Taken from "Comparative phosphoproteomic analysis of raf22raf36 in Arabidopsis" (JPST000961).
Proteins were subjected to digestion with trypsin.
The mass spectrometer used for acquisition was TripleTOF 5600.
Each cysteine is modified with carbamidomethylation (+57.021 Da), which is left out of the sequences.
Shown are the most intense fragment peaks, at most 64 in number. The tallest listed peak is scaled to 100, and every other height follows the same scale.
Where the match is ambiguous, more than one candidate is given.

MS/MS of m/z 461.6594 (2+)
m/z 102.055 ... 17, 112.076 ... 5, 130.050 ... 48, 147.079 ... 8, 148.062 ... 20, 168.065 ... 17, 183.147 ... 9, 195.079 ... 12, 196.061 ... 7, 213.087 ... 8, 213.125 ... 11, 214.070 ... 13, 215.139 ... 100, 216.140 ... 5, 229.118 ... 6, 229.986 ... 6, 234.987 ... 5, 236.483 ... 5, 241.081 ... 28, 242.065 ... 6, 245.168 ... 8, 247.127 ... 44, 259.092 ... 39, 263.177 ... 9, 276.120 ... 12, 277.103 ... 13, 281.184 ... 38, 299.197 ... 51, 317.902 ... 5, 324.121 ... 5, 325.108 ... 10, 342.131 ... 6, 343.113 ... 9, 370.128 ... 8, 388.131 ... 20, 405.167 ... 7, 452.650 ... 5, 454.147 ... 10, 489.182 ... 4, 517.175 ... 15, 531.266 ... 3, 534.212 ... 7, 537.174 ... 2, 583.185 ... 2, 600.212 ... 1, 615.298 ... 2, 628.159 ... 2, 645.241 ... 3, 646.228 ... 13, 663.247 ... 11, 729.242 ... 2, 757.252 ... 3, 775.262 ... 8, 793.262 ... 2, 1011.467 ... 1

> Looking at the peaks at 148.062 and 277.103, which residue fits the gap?
Here the gap is 129.041, a match for glutamate (E) with its residue mass of 129.043.

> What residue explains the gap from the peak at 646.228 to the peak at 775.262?
Here the gap is 129.034, a match for glutamate (E) with its residue mass of 129.043.

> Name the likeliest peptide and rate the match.
EEEEEEE, probability 0.99

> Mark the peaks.
102.055  a1
130.050  y1-18
148.062  y1
241.081  b2-18
259.092  b2
277.103  y2
370.128  b3-18
388.131  b3
452.650  p-18^2
489.182  a4
517.175  b4
646.228  b5
757.252  b6-18
775.262  b6
793.262  y6

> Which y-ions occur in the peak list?
y1, y2 and y6.

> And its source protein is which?
Potassium channel AKT2/3 (AKT2, Q38898), residues 716 to 722 (not unique: other genes encoding it, 669).